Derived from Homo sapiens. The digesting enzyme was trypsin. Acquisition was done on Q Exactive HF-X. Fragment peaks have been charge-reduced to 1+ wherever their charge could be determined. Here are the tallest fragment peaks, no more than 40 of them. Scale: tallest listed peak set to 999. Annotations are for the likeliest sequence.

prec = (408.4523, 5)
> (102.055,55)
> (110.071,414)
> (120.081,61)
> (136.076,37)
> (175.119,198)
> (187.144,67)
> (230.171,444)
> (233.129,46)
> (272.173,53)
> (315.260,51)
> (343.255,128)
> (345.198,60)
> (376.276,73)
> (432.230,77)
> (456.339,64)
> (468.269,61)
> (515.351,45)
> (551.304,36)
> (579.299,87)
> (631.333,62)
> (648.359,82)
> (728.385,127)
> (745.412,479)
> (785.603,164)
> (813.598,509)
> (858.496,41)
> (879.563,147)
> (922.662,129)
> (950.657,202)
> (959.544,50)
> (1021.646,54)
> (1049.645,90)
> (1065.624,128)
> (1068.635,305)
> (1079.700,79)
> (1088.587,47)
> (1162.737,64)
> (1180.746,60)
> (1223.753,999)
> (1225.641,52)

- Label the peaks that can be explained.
  175.119 y1 +R | 272.173 y2 +P | 648.359 y5 +YGR | 745.412 y6 +P | 858.496 y7 +L | 959.544 y8 +T | 1088.587 y9 +E | 1225.641 y10 +H | 343.255 b1 +[TMT6plex]-I | 456.339 b2 +I | 813.598 b3 +K[TMT6plex] | 950.657 b4 +H | 1079.700 b5 +E | 1180.746 b6 +T | 468.269 y4-NH3 | 631.333 y5-NH3 | 728.385 y6-NH3 | 1162.737 b6-H2O | 315.260 a1 | 785.603 a3 | 922.662 a4 | 102.055 imm(E) | 110.071 imm(H) | 136.076 imm(Y) | 230.171 cleaved tag

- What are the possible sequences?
  1. [TMT6plex]-IIK[TMT6plex]HETLPYGRPR	very strong, 99%

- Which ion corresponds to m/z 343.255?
  At m/z 343.255 the ion is b1, which denotes the first residue (I), charge 1+.